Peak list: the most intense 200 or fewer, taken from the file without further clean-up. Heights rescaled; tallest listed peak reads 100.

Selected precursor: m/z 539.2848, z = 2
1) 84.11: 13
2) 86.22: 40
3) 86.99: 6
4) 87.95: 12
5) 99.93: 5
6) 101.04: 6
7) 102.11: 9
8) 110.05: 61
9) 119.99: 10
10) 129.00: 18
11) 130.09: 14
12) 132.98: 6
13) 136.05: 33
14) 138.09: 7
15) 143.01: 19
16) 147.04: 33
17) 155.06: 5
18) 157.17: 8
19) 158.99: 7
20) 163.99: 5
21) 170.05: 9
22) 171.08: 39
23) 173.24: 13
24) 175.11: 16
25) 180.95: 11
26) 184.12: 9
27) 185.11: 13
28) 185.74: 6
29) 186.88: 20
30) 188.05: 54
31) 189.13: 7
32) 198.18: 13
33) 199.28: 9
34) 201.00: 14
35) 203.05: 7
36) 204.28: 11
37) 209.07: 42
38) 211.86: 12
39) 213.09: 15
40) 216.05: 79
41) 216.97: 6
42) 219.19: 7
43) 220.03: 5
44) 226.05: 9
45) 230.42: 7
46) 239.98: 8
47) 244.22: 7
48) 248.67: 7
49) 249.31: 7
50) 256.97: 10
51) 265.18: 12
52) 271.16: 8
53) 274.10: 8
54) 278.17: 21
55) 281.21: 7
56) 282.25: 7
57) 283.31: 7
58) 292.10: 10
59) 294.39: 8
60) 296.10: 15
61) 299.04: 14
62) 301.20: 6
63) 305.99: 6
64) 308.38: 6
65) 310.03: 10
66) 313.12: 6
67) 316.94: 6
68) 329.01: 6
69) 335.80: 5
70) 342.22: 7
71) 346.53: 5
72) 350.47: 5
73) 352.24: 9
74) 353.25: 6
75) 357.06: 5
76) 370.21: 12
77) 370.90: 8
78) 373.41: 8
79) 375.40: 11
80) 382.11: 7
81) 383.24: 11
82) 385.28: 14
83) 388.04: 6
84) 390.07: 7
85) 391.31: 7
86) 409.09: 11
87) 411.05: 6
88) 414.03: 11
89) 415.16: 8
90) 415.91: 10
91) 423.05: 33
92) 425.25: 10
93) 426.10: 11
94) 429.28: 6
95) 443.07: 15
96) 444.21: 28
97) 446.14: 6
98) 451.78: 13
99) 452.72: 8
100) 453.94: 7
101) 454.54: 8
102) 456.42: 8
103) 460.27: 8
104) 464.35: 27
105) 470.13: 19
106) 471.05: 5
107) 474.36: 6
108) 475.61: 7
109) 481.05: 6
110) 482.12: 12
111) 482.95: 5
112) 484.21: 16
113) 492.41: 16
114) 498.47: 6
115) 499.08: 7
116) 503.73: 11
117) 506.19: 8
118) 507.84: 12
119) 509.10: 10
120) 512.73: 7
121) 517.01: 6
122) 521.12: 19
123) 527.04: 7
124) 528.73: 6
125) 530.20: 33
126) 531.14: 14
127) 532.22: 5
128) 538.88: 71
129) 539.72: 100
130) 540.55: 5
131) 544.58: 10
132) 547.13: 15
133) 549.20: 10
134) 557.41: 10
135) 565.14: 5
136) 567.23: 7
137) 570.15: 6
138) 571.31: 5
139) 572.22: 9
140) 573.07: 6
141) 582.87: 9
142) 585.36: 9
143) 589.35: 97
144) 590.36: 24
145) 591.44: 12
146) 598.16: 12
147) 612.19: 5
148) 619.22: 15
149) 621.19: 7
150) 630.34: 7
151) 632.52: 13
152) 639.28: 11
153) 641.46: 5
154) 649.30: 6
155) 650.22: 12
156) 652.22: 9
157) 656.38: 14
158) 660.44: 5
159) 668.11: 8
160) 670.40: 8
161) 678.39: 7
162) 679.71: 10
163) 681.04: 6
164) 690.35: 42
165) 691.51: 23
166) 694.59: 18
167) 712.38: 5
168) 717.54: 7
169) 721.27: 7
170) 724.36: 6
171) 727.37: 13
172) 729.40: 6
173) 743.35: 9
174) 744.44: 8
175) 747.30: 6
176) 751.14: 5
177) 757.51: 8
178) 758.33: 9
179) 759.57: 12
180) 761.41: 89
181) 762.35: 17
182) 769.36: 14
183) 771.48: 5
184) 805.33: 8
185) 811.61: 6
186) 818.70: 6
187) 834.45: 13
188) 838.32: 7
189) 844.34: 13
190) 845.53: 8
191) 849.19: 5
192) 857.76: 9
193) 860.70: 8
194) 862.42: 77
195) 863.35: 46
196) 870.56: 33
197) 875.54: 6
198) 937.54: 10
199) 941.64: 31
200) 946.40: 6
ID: NTTATPTIMK (99%)
Modified residues: none
Chemical formula: C45H80N12O16S
Calculated monoisotopic mass: 1076.5536 Da
Matched intensity: 26%
Bond coverage: 6 of 9
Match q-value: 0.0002
Source protein: Protein Smaug homolog 1 (SAMD4A, Q9UPU9)
Marked peaks: y5 (589.35); y7 (761.41); b2 (216.05); y8 (862.42); a2 (188.05); y8 isotope (863.35); y6 (690.35); imm. L/I (86.22); p-H2O^2 (530.20); y1 (147.04); y5 isotope (590.36); y6 isotope (691.51); y2 (278.17); y7 isotope (762.35); b3-H2O (299.04); b4-H2O (370.21); y7-H2O (743.35)

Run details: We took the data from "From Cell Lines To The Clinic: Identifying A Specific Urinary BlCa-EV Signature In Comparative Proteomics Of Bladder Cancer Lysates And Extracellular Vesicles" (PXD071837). Taxonomy: Homo sapiens. Proteins were proteolysed with trypsin. The peptide ions were fragmented by HCD; the mass spectrometer was Orbitrap Eclipse. MS2 resolution: low (0.5 m/z tolerance).